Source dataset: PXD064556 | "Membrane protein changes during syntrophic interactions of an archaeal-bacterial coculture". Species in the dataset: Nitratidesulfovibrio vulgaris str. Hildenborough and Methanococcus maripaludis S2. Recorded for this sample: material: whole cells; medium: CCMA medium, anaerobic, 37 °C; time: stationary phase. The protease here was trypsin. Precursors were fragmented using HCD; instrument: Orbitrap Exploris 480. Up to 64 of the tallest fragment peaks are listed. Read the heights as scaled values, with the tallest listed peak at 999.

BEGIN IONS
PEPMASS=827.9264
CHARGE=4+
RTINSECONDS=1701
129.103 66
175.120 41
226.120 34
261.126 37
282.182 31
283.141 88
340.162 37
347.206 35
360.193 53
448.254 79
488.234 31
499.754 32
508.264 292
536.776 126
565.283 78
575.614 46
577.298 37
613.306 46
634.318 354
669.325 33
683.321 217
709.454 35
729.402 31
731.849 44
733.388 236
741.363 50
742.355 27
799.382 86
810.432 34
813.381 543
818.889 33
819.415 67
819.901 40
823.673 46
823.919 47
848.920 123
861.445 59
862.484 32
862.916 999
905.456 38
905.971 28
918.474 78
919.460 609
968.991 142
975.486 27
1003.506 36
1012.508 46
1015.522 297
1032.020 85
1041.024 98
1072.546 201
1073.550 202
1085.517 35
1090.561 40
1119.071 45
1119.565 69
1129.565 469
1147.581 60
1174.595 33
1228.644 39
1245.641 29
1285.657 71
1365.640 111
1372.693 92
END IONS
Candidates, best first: {"VGGNEQRPHFDGAPYVLVSGVGGPGQVGETATR": 0.90}
PTMs: none; Formula: C143H222N44O47; Theoretical neutral mass: 3307.6334 Da; From protein: Tetraacyldisaccharide 4'-kinase (lpxK, Q728Y4); Protein positions: 233-265; Neutral mass: 3307.676 Da; Order not fixed by the main ion series: V1-R7, P8-H9, F10-A13, A31-T32
Labelled peaks:
  862.916 b(16)²⁺
  919.460 b(17)²⁺
  813.381 b(15)²⁺
  1129.565 y(12)
  634.318 y(6)
  1015.522 y(10)
  508.264 y(10)²⁺
  733.388 y(7)
  683.321 b(13)²⁺
  1073.550 y(11) M+1
  1072.546 y(11)
  968.991 b(18)²⁺
  536.776 y(11)²⁺
  1365.640 b(13)
  1041.024 b(20)²⁺
  1372.693 y(15)
  283.141 int. PGQ
  1032.020 b(20)-H2O²⁺
  448.254 y(4)
  918.474 y(9)
  565.283 y(12)²⁺
  1285.657 y(14)
  1119.565 b(22)²⁺ M+1
  129.103 a(2)
  1147.581 b(23)²⁺
  861.445 y(8)
  360.193 int. PYV
  741.363 b(7)
  823.919 precursor-NH3⁴⁺ M+1
  613.306 b(17)³⁺
  575.614 b(16)³⁺
  1012.508 b(19)²⁺
  823.673 precursor-NH3⁴⁺
  1119.071 b(22)²⁺
  731.849 b(14)²⁺
  175.120 y(1)
  1090.561 b(21)²⁺
  1228.644 y(13)
  261.126 int. PY
  577.298 y(5)
  340.162 int. GPGQ
  1003.506 b(19)-H2O²⁺
  347.206 y(3)
  226.120 int. GAP
  499.754 y(10)-NH3²⁺
  488.234 b(14)³⁺
  975.486 b(9)